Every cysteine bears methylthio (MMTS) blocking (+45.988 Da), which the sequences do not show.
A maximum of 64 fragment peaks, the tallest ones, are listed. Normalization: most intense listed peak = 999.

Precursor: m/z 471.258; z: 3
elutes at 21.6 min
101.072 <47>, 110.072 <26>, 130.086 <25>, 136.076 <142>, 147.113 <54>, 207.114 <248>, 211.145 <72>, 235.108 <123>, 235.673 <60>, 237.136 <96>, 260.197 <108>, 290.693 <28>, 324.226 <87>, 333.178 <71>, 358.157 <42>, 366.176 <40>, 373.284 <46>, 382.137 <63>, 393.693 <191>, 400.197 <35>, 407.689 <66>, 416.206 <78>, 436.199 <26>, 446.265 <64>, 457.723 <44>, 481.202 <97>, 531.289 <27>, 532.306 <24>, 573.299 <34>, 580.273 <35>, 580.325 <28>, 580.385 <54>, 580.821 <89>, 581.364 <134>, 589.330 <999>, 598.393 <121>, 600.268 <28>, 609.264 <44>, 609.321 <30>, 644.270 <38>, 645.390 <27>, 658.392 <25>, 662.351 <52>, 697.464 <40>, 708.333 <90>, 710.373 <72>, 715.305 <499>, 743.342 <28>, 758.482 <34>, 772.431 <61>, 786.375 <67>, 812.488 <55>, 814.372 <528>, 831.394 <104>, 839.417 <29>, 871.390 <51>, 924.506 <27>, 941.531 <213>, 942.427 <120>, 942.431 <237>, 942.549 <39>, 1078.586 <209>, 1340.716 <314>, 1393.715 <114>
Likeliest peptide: AYVHEDVQPLIK (confident, 99%)
Mods: none
Chemical formula: C65H102N16O19
Share of listed intensity explained: 77%
Backbone bonds with an ion: 11 of 11
Organism: Trypanosoma brucei
Neutral mass: 1410.752 Da
Explained peaks: 101.072: imm Q | 110.072: imm H | 130.086: y1-NH3 | 136.076: imm Y | 147.113: y1 | 207.114: a2 | 211.145: PL internal | 235.108: b2 | 235.673: y4^2+ | 237.136: VH internal | 260.197: y2 | 324.226: PLI internal | 358.157: b6^2+ | 366.176: VHE internal | 373.284: y3 | 382.137: HED internal | 400.197: YVH internal | 407.689: b7^2+ | 481.202: VHED internal | 531.289: y9-NH3^2+ | 580.325: y10-H2O^2+ | 580.821: y10-NH3^2+ | 581.364: y5-NH3 | 589.330: y10^2+ | 598.393: y5 | 600.268: b5 | 662.351: y11-NH3^2+ | 697.464: y6 | 715.305: b6 | 786.375: a7 | 812.488: y7 | 814.372: b7 | 924.506: y8-NH3 | 941.531: y8 | 942.431: b8 | 942.549: y8 13C | 1078.586: y9 | 1340.716: y11

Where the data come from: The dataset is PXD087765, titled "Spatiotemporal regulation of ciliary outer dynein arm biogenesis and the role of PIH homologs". Sampled organism(s): Trypanosoma brucei. Conditions of this sample: genotype: PIH1D1 RNAi knockdown. For digestion, trypsin was used. The peptides were measured on TripleTOF 5600.